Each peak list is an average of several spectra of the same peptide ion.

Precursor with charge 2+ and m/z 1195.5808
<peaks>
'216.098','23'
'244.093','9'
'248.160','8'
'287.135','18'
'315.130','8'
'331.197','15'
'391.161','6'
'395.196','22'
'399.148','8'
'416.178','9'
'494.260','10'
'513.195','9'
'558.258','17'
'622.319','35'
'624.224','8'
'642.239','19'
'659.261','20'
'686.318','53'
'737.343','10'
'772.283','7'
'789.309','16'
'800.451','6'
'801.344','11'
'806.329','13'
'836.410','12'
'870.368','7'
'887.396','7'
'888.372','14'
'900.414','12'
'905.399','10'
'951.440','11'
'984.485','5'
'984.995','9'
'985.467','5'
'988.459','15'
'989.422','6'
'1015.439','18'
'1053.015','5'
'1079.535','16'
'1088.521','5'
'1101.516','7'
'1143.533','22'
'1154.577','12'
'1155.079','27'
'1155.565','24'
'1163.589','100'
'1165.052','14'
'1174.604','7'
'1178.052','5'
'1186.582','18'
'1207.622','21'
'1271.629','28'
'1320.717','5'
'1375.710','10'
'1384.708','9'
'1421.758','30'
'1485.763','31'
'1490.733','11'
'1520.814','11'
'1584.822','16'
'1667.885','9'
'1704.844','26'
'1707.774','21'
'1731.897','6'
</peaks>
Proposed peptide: TNAENEFVTIKKDVDGAYM[+15.9949]TK
Probability correct: 0.99
Elemental formula: C103H164N26O37S
Calculated monoisotopic mass: 2389.1471 Da
Matched intensity: 80%
From protein: Keratin, type II cytoskeletal 1 (KRT1, P04264)
Residues whose order the peaks leave open: T1-N2, N5-E6, G16-A17, T20-K21
Marked peaks:
b2+ 216.098
int. EN 244.093
y2+ 248.160
b3+ 287.135
int. NAE 315.130
y3-CH4SO+ 331.197
int. NEF 391.161
y3+ 395.196
b4-NH3+ 399.148
b4+ 416.178
y4-CH4SO+ 494.260
b5-NH3+ 513.195
y4+ 558.258
y6-CH4SO+ 622.319
b6-NH3+ 642.239
b6+ 659.261
y6+ 686.318
y7-CH4SO+ 737.343
b7-NH3+ 789.309
y7+ 801.344
b7+ 806.329
y8-CH4SO+ 836.410
b8-H2O+ 887.396
b8-NH3+ 888.372
y8+ 900.414
b8+ 905.399
y9-CH4SO+ 951.440
b9-NH3+ 989.422
y9+ 1015.439
y10-CH4SO+ 1079.535
b10-H2O+ 1101.516
y10+ 1143.533
prec-CH4SO++ 1163.589
prec-H2O++ 1186.582
y11-CH4SO+ 1207.622
y11+ 1271.629
y12-CH4SO+ 1320.717
b12+ 1375.710
y12+ 1384.708
y13-CH4SO+ 1421.758
y13+ 1485.763
y14-CH4SO+ 1520.814
y14+ 1584.822
y15-CH4SO+ 1667.885
b15+ 1704.844
y15+ 1731.897

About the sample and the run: The sample was prepared from Homo sapiens. Fragmented using HCD.